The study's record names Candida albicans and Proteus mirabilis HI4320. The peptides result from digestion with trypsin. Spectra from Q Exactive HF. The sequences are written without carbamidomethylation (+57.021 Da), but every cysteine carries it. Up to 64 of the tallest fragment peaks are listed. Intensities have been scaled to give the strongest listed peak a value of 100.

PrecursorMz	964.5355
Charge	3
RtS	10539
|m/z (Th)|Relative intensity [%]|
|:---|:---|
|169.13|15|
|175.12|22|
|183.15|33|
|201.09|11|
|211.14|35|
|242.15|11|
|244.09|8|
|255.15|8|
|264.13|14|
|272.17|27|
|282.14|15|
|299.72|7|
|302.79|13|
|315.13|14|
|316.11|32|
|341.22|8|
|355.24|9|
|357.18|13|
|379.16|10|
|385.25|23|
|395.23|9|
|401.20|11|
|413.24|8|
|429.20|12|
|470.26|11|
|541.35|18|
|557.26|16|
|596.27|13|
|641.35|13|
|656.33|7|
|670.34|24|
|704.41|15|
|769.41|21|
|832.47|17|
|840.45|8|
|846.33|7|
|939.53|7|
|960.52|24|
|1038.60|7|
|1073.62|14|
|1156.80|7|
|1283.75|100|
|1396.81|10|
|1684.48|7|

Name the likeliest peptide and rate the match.
AEDLQLVAQDPTTLLPIIQQYGVLPR
Confidence in the match: 0.99

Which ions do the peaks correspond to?
175.12 (y_1) | 272.17 (y_2) | 385.25 (y_3) | 541.35 (y_5) | 704.41 (y_6) | 832.47 (y_7) | 960.52 (y_8) | 1073.62 (y_9) | 1283.75 (y_11) | 201.09 (b_2) | 316.11 (b_3) | 429.20 (b_4) | 557.26 (b_5) | 670.34 (b_6) | 769.41 (b_7) | 840.45 (b_8) | 255.15 (y_2-17) | 401.20 (a_4) | 183.15 (internal LP-28) | 211.14 (internal LP) | 242.15 (internal LQ) | 244.09 (internal QD) | 315.13 (internal AQD) | 341.22 (internal QLV) | 355.24 (internal LQL) | 357.18 (internal DLQ) | 413.24 (internal PTTL)